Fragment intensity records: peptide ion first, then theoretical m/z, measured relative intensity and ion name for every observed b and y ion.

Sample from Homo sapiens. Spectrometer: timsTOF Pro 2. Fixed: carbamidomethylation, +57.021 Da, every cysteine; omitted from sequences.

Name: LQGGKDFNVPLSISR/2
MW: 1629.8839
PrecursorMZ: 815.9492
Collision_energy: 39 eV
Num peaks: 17
262.15 7 y2
375.24 54 y3
462.27 31 y4
484.29 22 b5
599.31 35 b6
672.40 100 y6
746.38 40 b7
771.47 18 y7
860.43 7 b8
885.52 28 y8
959.49 29 b9
1032.58 34 y9
1147.61 22 y10
1256.66 19 b12
1275.71 8 y11
1332.73 7 y12
1389.75 16 y13

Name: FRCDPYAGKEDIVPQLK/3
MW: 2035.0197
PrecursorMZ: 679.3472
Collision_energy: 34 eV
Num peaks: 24
260.20 26 y2
338.65 62 b5(2+)
485.31 69 y4
535.32 70 y9(2+)
563.83 49 y10(2+)
579.23 63 b4
584.38 55 y5
599.35 100 y11(2+)
612.78 47 b10(2+)
670.29 58 b11(2+)
676.29 11 b5
726.83 10 b12(2+)
729.40 39 y13(2+)
776.37 29 b13(2+)
812.49 23 y7
839.35 70 b6
866.93 53 y15(2+)
910.39 87 b7
941.53 34 y8
945.46 13 b16(2+)
967.41 11 b8
1095.50 10 b9
1126.65 46 y10
1551.73 61 b13

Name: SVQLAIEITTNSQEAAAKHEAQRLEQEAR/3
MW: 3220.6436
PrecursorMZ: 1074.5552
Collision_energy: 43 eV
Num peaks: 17
428.25 55 b4
499.29 35 b5
503.26 40 y4
612.37 45 b6
741.41 100 b7
854.45 50 y15(2+)
854.50 38 b8
928.49 18 b18(2+)
955.55 18 b9
1083.54 72 y19(2+)
1134.06 35 y20(2+)
1184.58 62 y21(2+)
1241.13 72 y22(2+)
1305.65 57 y23(2+)
1362.19 88 y24(2+)
1397.71 42 y25(2+)
1454.25 82 y26(2+)

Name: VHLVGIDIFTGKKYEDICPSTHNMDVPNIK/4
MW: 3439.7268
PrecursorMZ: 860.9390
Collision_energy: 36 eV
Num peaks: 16
237.13 56 b2
350.22 77 b3
449.29 31 b4
471.29 100 y4
534.27 9 y9(2+)
570.36 62 y5
676.84 44 y12(2+)
734.42 55 b7
816.43 13 y7
908.49 35 b16(2+)
1067.53 37 y9
1081.01 23 y18(2+)
1152.64 53 b11
1173.56 39 y20(2+)
1224.09 10 y21(2+)
1352.66 10 y12

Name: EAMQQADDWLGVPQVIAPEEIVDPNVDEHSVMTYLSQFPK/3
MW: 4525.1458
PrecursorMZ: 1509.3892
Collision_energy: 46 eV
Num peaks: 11
588.24 42 b5
606.32 19 y5
996.48 52 y17(2+)
1053.99 19 y18(2+)
1188.50 48 b10
1337.64 42 y23(2+)
1344.59 25 b12
1373.16 40 y24(2+)
1429.70 19 y25(2+)
1591.79 100 y28(2+)
1669.83 21 y30(2+)

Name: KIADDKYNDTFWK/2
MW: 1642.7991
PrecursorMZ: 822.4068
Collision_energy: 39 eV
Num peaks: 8
333.19 77 y2
480.26 51 y3
543.28 98 b5
581.31 21 y4
671.37 45 b6
696.34 100 y5
973.44 51 y7
1402.63 21 y11

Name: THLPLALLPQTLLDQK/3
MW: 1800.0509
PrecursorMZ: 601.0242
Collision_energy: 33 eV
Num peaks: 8
471.77 100 y8(2+)
503.28 55 y4
562.33 14 b5
633.37 14 b6
717.41 54 y6
746.46 30 b7
859.54 99 b8
942.53 77 y8

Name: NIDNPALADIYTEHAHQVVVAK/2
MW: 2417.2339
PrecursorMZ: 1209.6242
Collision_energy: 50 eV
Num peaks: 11
317.22 59 y3
416.29 65 y4
457.20 38 b4
625.29 35 b6
809.42 16 b8
924.44 48 b9
1037.53 100 b10
1218.66 84 y11
1381.72 17 y12
1494.81 62 y13
1609.83 17 y14

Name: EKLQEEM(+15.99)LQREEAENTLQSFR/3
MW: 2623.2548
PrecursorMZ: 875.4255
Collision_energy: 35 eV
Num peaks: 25
258.14 33 b2
371.23 69 b3
409.22 15 y3
499.29 59 b4
537.28 44 y4
628.33 17 b5
650.36 35 y5
715.85 46 b11(2+)
740.36 14 y12(2+)
751.41 13 y6
757.37 29 b6
780.37 19 b12(2+)
804.39 36 y13(2+)
815.89 85 b13(2+)
865.45 27 y7
880.41 13 b14(2+)
904.41 14 b7
987.96 77 b16(2+)
994.50 28 y8
998.97 27 y16(2+)
1063.49 38 y17(2+)
1065.53 55 y9
1127.52 100 y18(2+)
1184.07 50 y19(2+)
1194.57 68 y10

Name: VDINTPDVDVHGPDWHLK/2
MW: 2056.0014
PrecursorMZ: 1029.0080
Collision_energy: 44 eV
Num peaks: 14
442.23 100 b4
543.28 70 b5
583.34 28 y4
755.36 35 b7
795.41 23 y6
852.44 55 y7
989.50 25 y8
1068.52 27 b10
1088.56 68 y9
1203.59 24 y10
1205.58 24 b11
1417.69 41 y12
1474.68 57 b14
1514.74 58 y13